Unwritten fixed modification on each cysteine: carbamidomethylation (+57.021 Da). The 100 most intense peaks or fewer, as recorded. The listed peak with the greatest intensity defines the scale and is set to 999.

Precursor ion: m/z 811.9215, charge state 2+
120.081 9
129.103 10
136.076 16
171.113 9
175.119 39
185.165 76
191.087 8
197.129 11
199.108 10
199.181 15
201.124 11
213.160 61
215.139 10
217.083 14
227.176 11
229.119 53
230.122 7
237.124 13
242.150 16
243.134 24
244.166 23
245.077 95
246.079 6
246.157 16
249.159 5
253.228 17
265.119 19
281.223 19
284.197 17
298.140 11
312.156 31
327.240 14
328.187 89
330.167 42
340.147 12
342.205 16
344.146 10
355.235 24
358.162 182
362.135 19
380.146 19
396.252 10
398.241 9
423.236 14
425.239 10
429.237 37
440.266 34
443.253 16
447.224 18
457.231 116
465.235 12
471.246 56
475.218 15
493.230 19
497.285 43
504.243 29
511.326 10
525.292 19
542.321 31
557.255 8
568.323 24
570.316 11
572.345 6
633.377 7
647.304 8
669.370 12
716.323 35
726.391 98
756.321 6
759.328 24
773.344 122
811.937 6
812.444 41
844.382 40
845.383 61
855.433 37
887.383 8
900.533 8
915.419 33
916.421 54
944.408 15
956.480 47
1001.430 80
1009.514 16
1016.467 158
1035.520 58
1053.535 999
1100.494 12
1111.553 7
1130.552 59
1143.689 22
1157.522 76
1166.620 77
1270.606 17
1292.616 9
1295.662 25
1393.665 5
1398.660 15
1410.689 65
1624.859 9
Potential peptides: {"VLDELPTEGTAGPPAR": "99%"}
Modifications: none | Molecular formula: C70H115N19O25 | Monoisotopic mass: 1621.8312 Da | Mass error: -1.7 ppm | Backbone bonds with an ion: 13 of 15 | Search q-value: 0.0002 | Source protein: Linear gramicidin synthase subunit D (lgrD5, A0ABY3YZT7) | Observed mass: 1621.828 Da
Ion assignments: 171.113 [int(PT-CO)]; 175.119 [y1]; 185.165 [a2]; 199.108 [int(PT)]; 201.124 [int(LD-CO)]; 213.160 [b2]; 215.139 [int(EL-CO)]; 217.083 [int(DE-CO)]; 229.119 [int(LD)]; 230.122 [int(LD)+i]; 243.134 [int(EL)]; 245.077 [int(DE)]; 246.079 [int(DE)+i]; 246.157 [y2]; 328.187 [b3]; 358.162 [int(LDE)]; 423.236 [y4-NH3]; 429.237 [a4]; 440.266 [y4]; 457.231 [b4]; 471.246 [int(LDEL)]; 497.285 [y5]; 542.321 [a5]; 557.255 [int(PTEGTA)]; 568.323 [y6]; 570.316 [b5]; 669.370 [y7]; 726.391 [y8]; 855.433 [y9]; 956.480 [y10]; 1035.520 [y11-H2O]; 1053.535 [y11]; 1166.620 [y12]; 1295.662 [y13]; 1393.665 [y14-NH3]; 1410.689 [y14]

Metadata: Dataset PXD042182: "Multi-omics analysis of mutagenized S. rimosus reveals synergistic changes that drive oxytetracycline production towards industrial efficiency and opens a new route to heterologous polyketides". The sample material stems from Streptomyces rimosus subsp. rimosus. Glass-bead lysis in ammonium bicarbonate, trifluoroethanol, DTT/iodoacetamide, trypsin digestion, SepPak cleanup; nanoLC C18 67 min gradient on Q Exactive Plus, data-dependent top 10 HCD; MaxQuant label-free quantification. Experimental condition: material: cells. Proteins were subjected to digestion with trypsin. Processing: isotope clusters collapsed and converted to charge 1; other peaks left as measured.